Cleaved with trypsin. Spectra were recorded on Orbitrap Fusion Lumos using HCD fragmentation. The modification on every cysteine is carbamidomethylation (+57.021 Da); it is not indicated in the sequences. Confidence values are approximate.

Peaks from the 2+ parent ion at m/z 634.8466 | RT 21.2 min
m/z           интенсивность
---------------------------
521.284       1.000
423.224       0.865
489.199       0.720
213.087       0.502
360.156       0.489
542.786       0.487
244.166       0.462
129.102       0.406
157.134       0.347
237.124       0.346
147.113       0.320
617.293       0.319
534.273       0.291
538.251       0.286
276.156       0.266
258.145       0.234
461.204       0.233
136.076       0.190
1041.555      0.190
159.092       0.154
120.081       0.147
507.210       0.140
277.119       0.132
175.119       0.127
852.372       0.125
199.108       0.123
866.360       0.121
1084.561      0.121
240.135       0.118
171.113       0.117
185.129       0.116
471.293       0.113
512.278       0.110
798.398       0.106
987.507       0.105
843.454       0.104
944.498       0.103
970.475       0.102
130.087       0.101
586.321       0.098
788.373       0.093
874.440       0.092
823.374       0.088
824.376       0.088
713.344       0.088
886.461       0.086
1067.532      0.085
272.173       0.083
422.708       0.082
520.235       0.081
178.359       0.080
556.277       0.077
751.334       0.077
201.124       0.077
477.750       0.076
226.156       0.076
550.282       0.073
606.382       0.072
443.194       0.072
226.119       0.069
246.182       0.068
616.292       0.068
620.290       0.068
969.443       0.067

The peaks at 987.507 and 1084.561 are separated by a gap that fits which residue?
Between the peaks lies a gap of 97.054, matching proline (P), for which the residue mass is 97.053.

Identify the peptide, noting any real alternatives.
ALPTEK(carb)DVQPK
Assignment confidence: probable, 85%
Alternative assignments: none

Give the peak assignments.
y1 at 147.11, y2 at 244.17, y4 at 471.29, y5 at 586.32, y7 at 886.46, y8 at 987.51, y9 at 1084.56, y9++ at 542.79, b2 at 185.13, b5 at 512.28, b7 at 798.40, y1-H2O at 129.10, y1-NH3 at 130.09, y2-H2O at 226.16, y9-NH3 at 1067.53, y9-NH3++ at 534.27, a2 at 157.13, int(PTEK(carb)DV) at 713.34

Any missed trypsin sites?
Missed cleavages: none.

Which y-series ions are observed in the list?
y1, y2, y4, y5, y7, y8 and y9.

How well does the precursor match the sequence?
Error +1.1 ppm vs. calculated m/z 634.8459.